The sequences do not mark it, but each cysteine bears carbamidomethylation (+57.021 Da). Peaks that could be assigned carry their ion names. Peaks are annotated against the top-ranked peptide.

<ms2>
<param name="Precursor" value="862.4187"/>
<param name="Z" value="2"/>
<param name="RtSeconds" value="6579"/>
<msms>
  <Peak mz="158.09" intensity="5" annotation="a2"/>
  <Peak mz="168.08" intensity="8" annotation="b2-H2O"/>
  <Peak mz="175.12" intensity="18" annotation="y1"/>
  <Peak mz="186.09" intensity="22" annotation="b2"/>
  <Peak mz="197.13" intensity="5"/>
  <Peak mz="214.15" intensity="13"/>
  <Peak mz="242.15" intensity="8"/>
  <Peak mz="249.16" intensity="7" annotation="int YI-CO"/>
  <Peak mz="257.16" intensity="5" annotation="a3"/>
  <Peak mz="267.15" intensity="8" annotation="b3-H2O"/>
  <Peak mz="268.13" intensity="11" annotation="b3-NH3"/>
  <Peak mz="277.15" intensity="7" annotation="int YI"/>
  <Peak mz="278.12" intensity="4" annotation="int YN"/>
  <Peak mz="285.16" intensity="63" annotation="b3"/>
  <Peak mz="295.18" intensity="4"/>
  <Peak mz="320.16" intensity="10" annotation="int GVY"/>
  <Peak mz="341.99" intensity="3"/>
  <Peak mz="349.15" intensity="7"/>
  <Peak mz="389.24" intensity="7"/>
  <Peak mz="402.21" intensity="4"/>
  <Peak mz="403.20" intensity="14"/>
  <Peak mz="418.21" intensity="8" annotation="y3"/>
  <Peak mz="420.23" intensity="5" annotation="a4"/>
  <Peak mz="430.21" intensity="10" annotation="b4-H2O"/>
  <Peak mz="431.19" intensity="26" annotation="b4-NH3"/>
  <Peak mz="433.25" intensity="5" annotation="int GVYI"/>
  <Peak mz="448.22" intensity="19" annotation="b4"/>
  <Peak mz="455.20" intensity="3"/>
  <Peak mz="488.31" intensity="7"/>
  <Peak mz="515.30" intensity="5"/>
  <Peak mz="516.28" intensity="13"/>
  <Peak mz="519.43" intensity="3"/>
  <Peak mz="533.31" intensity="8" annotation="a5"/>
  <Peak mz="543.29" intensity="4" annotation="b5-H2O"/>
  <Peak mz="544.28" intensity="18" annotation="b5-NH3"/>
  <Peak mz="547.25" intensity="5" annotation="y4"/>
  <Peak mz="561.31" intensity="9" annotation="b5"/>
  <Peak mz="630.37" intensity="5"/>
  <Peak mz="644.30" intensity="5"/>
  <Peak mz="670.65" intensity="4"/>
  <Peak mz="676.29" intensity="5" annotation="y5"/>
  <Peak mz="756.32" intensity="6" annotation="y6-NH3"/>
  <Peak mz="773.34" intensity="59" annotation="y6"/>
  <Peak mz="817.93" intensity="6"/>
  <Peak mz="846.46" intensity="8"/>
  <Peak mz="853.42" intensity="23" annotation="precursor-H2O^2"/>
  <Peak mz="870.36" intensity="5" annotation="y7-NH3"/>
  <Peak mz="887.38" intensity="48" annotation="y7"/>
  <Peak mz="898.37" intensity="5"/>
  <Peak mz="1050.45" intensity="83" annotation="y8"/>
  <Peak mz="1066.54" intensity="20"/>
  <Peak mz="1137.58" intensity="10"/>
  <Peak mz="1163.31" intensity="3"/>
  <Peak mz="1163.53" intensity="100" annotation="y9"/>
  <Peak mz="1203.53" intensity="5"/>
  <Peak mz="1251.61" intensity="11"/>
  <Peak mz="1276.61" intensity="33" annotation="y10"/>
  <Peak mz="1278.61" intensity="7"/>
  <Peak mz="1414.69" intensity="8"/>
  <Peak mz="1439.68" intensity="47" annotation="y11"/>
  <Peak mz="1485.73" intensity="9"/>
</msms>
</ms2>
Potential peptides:
1. QGVYILYNPEENER, firm, 99%
Modifications: none
Calculated monoisotopic mass: 1722.8213 Da
Error: +0.9 ppm
Bonds covered: 11 of 13
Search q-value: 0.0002
Taxon: Aquifex aeolicus
Precursor neutral mass: 1722.823 Da
Termini: one end was not made by the enzyme

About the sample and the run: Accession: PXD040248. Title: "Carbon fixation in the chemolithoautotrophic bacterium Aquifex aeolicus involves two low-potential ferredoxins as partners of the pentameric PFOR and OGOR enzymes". Material from Aquifex aeolicus was analysed. Sample conditions: strain: VF5; material: cells; medium: SME mineral medium with thiosulfate under H2/CO2; time: late exponential phase; extract: total protein extract (5% SDS), S-Trap digestion. The proteins underwent trypsin digestion. Which instrument and fragmentation? Q Exactive and HCD.